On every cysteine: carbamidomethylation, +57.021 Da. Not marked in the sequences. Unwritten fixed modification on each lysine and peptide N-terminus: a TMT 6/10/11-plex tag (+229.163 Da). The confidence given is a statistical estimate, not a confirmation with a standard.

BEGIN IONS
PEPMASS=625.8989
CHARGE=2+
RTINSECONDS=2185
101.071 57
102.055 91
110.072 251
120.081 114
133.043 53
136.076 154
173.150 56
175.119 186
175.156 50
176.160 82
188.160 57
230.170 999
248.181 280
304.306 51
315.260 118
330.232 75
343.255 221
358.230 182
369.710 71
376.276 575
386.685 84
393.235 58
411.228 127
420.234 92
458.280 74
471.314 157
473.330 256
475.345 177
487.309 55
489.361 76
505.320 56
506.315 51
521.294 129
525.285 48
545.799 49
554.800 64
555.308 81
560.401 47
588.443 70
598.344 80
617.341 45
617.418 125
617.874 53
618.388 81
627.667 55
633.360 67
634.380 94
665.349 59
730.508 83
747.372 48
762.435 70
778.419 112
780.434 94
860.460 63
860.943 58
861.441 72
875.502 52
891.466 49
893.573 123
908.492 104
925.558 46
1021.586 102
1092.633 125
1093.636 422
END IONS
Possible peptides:
1. QYLGALK (0.99)
Molecular formula: C53[13C]8H101N11[15N]2O14 | Error: +2.6 ppm | Bonds covered: 6 of 6 | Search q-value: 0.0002 | From protein: Similar to GPI7 (Predicted) (Pigg, A6KPG3) | Location: 449-455 | Organism: Rattus norvegicus | Measured neutral mass: 1249.783 Da
Peak labels: 230.170 tag ion | 376.276 y1+ | 358.230 b1+ | 136.076 Y immonium | 521.294 b2+ | 617.418 y4+ | 893.573 y6+ | 634.380 b3+ | 730.508 y5+ | 489.361 y2+ | 330.232 a1+ | 762.435 b5+ | 101.071 Q immonium | 560.401 y3+ | 617.341 b3-NH3+

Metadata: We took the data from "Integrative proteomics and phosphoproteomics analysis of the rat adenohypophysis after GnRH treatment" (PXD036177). The sample was prepared from Rattus norvegicus. Sample conditions: material: adenohypophysis; multiplexed conditions: negative control and GnRH (gonadorelin) treated. The enzyme used for digestion was trypsin. Acquired on Q Exactive HF with HCD.